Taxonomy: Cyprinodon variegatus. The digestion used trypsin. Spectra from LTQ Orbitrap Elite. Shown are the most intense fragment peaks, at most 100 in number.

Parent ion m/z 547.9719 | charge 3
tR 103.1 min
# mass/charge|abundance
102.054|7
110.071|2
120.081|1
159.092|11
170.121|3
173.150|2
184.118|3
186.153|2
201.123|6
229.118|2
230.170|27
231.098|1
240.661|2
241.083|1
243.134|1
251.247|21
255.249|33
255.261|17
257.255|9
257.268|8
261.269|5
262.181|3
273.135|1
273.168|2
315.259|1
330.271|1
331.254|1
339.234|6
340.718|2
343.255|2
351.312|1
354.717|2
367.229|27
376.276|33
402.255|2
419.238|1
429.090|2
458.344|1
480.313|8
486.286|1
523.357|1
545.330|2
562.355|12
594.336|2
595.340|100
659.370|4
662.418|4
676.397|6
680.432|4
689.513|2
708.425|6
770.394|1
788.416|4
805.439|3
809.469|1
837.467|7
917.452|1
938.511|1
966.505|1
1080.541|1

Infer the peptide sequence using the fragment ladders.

Charge 3+ and m/z 547.9719 put the neutral mass of the precursor at 1640.894 Da.

y ions read from the C-terminal end; the starting point is water plus a proton (19.018):
y1 376.276: +357.258 = K(+229.16)
y2 562.355: +186.079 = W
y3 676.397: +114.042 = N
y4 805.439: +129.042 = E
What is left from the last y ion to MH+: 836.46 = an unassigned stretch

Start at 1.007 (a proton) and follow the b series from the N-terminus:
b1 367.229: +366.222 = H with the terminal +229.16
b2 480.313: +113.084 = L/I
b3 595.340: +115.027 = D
b4 708.425: +113.085 = L/I
b5 837.467: +129.042 = E
b6 966.505: +129.038 = E
What remains between the final b ion and the whole peptide (MH+, less water)? 657.39 = an unassigned stretch

The peptide that matches is [TMT6plex]-HLDLEENWK[TMT6plex], with a calculated mass of 1640.893 Da. Caveat: nothing in these steps tells L from I.

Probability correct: 99%
Fragment assignments:
- y1, 376.276
- y2, 562.355
- y3, 676.397
- y4, 805.439
- b1, 367.229
- b1++, 184.118
- b2, 480.313
- b2++, 240.661
- b3, 595.340
- b4, 708.425
- b4++, 354.717
- b5, 837.467
- b5++, 419.238
- b6, 966.505
- y2-NH3, 545.330
- y2-NH3++, 273.168
- y3-NH3, 659.370
- y4-NH3, 788.416
- y5-NH3, 917.452
- a1, 339.234
- a4, 680.432
- a5, 809.469
- a6, 938.511
- int. LD-CO, 201.123
- int. LD, 229.118
- int. LE, 243.134
- E immonium, 102.054
- H immonium, 110.071
- W immonium, 159.092
- tag ion, 230.170